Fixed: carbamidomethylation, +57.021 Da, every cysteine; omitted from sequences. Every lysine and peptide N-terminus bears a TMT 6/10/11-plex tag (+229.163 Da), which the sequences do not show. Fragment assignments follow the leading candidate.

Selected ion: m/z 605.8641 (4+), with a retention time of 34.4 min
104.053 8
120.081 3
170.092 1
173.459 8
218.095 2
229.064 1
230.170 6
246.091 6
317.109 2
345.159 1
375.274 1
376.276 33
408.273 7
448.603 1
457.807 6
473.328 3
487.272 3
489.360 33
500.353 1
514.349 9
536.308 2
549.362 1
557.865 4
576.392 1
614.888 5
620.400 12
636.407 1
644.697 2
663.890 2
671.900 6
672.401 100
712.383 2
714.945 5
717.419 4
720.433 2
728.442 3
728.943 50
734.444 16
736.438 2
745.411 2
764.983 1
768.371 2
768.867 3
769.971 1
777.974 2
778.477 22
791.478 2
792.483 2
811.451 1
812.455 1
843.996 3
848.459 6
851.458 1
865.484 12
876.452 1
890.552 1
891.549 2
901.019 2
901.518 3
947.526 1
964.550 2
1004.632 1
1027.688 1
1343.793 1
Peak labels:
y1	376.276
y2	489.360
y3	620.400
y4	734.444
y5	865.484
y6	964.550
b3 2+	408.273
b4 2+	457.807
b5	1027.688
b5 2+	514.349
b6 2+	557.865
b7 2+	614.888
b8	1343.793
b8 2+	672.401
b9 2+	728.943
b10 2+	778.477
b11 2+	843.996
b12 2+	901.019
y4-NH3	717.419
y5-NH3	848.459
y6-NH3	947.526
b8-NH3 2+	663.890
b9-NH3 2+	720.433
b10-NH3 2+	769.971
int. MN-CO	218.095
int. MN	246.091
int. SND	317.109
int. VMN	345.159
Imm-M	104.053
whole tag	230.170
b12 2+ iso1	901.518
Best candidate: KLDVLSNDLVMNMLK
Confidence: very strong
Modifications: only the fixed ones
Monoisotopic mass: 2419.4151 Da
Error: +5.0 ppm
Intensity explained: 83%
Backbone bonds with an ion: 12 of 14
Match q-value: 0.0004
Protein match: Fructose-1,6-bisphosphatase 1 (FBP1, P09467)
Location: 73-87
Protein's organism: Homo sapiens
Observed mass: 2419.427 Da

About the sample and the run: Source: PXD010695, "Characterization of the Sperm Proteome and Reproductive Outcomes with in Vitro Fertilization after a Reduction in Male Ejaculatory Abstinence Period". Species sampled: Homo sapiens. Conditions of this sample: material: sperm from semen; clinical group: normal. enzyme=trypsin. Spectra were recorded on Orbitrap Fusion using HCD fragmentation.